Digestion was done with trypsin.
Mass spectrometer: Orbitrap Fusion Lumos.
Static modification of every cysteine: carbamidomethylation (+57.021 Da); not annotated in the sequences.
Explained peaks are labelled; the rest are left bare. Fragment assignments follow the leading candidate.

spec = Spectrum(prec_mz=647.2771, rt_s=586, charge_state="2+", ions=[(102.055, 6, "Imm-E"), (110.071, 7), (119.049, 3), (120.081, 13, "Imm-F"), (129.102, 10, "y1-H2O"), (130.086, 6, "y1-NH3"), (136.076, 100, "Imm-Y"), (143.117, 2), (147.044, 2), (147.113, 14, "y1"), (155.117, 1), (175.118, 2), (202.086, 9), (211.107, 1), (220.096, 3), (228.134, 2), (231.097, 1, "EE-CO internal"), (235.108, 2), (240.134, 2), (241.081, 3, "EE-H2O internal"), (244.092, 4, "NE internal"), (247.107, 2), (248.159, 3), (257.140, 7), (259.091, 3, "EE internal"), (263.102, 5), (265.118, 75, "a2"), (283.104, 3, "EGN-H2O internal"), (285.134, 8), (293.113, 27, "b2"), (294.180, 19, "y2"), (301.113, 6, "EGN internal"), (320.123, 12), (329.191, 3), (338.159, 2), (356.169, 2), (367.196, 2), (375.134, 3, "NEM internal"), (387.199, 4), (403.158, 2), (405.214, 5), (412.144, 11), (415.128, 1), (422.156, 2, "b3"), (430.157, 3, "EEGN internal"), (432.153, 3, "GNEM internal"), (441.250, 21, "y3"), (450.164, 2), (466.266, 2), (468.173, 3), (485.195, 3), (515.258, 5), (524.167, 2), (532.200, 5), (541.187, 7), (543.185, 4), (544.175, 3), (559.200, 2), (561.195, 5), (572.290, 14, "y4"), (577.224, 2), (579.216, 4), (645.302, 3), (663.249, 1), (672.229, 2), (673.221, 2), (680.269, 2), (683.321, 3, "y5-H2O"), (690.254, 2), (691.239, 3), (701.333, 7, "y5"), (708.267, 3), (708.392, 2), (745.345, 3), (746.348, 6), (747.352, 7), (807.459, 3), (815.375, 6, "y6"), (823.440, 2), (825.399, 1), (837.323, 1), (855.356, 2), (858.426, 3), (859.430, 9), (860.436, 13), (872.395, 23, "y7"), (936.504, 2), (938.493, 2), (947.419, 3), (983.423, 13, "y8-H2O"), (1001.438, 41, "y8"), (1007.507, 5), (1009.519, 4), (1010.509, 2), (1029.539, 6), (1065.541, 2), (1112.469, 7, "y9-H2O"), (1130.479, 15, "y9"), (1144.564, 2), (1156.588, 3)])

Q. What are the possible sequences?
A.
* YEEGNEMFFK 99%